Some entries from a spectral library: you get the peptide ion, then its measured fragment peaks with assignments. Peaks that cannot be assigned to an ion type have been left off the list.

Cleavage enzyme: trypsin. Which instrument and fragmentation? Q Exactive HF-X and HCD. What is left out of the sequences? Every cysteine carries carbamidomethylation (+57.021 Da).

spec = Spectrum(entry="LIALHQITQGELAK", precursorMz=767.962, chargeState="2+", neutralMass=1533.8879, ions={1308.742: (18, "y12"), 1204.685: (27, "b11"), 1124.620: (66, "y10"), 987.561: (57, "y9"), 859.501: (53, "y8"), 789.508: (21, "b7"), 746.414: (46, "y7"), 676.426: (29, "b6"), 654.877: (52, "y12 2+"), 619.358: (23, "y11 2+"), 562.815: (89, "y10 2+"), 548.366: (33, "b5"), 520.367: (24, "a5"), 517.308: (17, "y5"), 331.240: (28, "y3"), 298.217: (100, "b3"), 227.179: (66, "b2"), 218.153: (48, "y2"), 199.184: (64, "a2"), 147.115: (94, "y1"), 130.088: (44, "y1-NH3"), 129.104: (64, "y1-H2O"), 110.073: (35, "imm H")})
Probability correct: 99%

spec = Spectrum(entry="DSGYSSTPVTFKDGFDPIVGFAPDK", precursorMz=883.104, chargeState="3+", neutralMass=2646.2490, ions={1505.785: (11, "y14"), 1377.686: (18, "y13"), 1262.663: (15, "y12"), 1113.077: (66, "y21 2+"), 1069.560: (24, "y20 2+"), 1058.568: (15, "y10"), 1026.041: (18, "y19 2+"), 1007.499: (19, "b19 2+"), 975.517: (87, "y18 2+"), 943.538: (67, "y9"), 877.457: (17, "y16 2+"), 733.400: (31, "y7"), 634.329: (45, "y6"), 510.190: (15, "b5"), 472.269: (15, "y9 2+"), 430.235: (31, "y4"), 423.156: (18, "b4"), 395.162: (40, "a4"), 359.197: (72, "y3"), 308.128: (13, "internal SGY"), 298.182: (13, "internal TPV"), 260.091: (34, "b3"), 242.081: (64, "b3-H2O"), 213.163: (24, "internal IV"), 203.069: (21, "b2"), 197.131: (10, "internal PV"), 185.168: (20, "internal IV-CO"), 185.058: (23, "b2-H2O"), 175.074: (25, "a2"), 169.100: (16, "internal AP"), 147.115: (22, "y1"), 136.078: (100, "imm Y"), 129.104: (25, "y1-H2O"), 120.083: (18, "imm F")})
Probability correct: 99%

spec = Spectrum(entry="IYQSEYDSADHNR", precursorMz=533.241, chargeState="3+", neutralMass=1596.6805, ions={1193.497: (13, "y10"), 1106.464: (5, "y9"), 977.425: (13, "y8"), 814.353: (21, "y7"), 742.813: (6, "y12 2+"), 699.326: (24, "y6"), 661.279: (6, "y11 2+"), 652.772: (34, "y11-NH3 2+"), 652.277: (20, "y11-H2O 2+"), 612.293: (9, "y5"), 597.250: (17, "y10 2+"), 544.731: (7, "y9-H2O 2+"), 541.253: (9, "y4"), 489.215: (15, "y8 2+"), 426.227: (21, "y3"), 407.680: (5, "y7 2+"), 350.168: (7, "y6 2+"), 292.133: (15, "internal YQ"), 289.166: (8, "y2"), 277.158: (11, "b2"), 249.163: (61, "a2"), 217.085: (10, "internal SE"), 216.101: (6, "internal QS"), 199.074: (5, "internal SE-H2O"), 198.090: (5, "internal QS-H2O"), 189.091: (8, "internal SE-CO"), 175.121: (8, "y1"), 136.078: (100, "imm Y"), 110.073: (12, "imm H"), 102.057: (6, "imm E"), 101.073: (13, "imm Q")})
Probability correct: 99%

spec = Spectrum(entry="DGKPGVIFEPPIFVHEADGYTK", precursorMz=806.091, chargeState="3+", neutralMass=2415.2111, ions={1473.755: (28, "y13"), 1376.708: (7, "y12"), 1166.553: (11, "y10"), 1058.557: (17, "y19 2+"), 1019.500: (7, "y9"), 943.502: (15, "b9"), 920.424: (20, "y8"), 783.359: (11, "y7"), 737.383: (54, "y13 2+"), 706.043: (6, "y19 3+"), 667.390: (7, "b7"), 654.321: (9, "y6"), 643.353: (21, "internal PGVIFE"), 554.297: (9, "b6"), 514.308: (7, "internal PGVIF"), 468.251: (12, "y4"), 460.717: (13, "y8 2+"), 367.239: (14, "internal PGVI"), 301.155: (10, "b3"), 283.144: (26, "b3-H2O"), 254.154: (28, "internal PGV"), 248.164: (8, "y2"), 244.097: (6, "internal ADG"), 147.115: (15, "y1"), 136.078: (9, "imm Y"), 130.088: (7, "y1-NH3"), 129.104: (100, "y1-H2O"), 120.083: (37, "imm F"), 110.073: (10, "imm H"), 102.057: (6, "imm E")})
Probability correct: 99%

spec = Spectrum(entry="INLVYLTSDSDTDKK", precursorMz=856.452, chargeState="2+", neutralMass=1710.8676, ions={1484.773: (6, "y13"), 1371.685: (18, "y12"), 1272.614: (75, "y11"), 1254.606: (7, "y11-H2O"), 1109.547: (37, "y10"), 996.461: (45, "y9"), 978.457: (3, "y9-H2O"), 895.413: (21, "y8"), 808.377: (6, "y7"), 799.913: (3, "y14 2+"), 742.888: (7, "y13 2+"), 693.353: (14, "y6"), 686.347: (4, "y12 2+"), 636.810: (6, "y11 2+"), 603.359: (10, "b5"), 586.333: (5, "b5-NH3"), 575.365: (3, "a5"), 491.287: (11, "y4"), 490.273: (10, "internal NLVY"), 440.292: (19, "b4"), 423.268: (3, "b4-NH3"), 412.297: (10, "a4"), 390.240: (4, "y3"), 376.228: (6, "internal LVY"), 341.223: (100, "b3"), 327.207: (17, "internal NLV"), 313.227: (3, "a3"), 275.212: (11, "y2"), 228.138: (98, "b2"), 213.163: (5, "internal LV"), 211.111: (6, "b2-NH3"), 200.142: (7, "a2"), 185.168: (5, "internal LV-CO"), 147.115: (6, "y1"), 136.078: (6, "imm Y"), 129.105: (6, "y1-H2O")})
Probability correct: 99%